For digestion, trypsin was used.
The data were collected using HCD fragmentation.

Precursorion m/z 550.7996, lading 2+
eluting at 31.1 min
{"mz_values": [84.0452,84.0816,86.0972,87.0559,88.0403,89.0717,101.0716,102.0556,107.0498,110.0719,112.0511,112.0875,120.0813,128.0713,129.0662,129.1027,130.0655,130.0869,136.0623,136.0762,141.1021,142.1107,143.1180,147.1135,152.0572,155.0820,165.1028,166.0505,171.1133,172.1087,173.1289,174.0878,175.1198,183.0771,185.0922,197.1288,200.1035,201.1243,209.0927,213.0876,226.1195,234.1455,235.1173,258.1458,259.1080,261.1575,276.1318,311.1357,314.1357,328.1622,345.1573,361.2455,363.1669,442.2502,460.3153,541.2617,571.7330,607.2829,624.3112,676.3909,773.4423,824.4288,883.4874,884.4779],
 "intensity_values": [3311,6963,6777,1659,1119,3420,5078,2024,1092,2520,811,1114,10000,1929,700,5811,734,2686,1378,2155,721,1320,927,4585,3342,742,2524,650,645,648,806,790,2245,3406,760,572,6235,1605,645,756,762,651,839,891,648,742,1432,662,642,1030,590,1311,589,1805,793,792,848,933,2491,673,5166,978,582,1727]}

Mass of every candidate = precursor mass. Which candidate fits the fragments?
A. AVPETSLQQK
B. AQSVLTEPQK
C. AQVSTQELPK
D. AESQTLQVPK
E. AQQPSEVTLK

Candidate E.

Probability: 0.99
Annotated peaks: 84.05 -> Imm-E-H2O, 84.08 -> Imm-K-NH3, 86.10 -> Imm-L/I, 101.07 -> Imm-Q, 102.06 -> Imm-E, 129.10 -> y1-H2O, 130.09 -> y1-NH3, 147.11 -> y1, 172.11 -> a2, 183.08 -> b2-NH3, 200.10 -> b2, 311.14 -> b3-NH3, 314.14 -> PSE internal, 328.16 -> b3, 361.25 -> y3, 442.25 -> y8-H2O^2+, 460.32 -> y4, 676.39 -> y6, 773.44 -> y7, 883.49 -> y8-H2O, 884.48 -> y8-NH3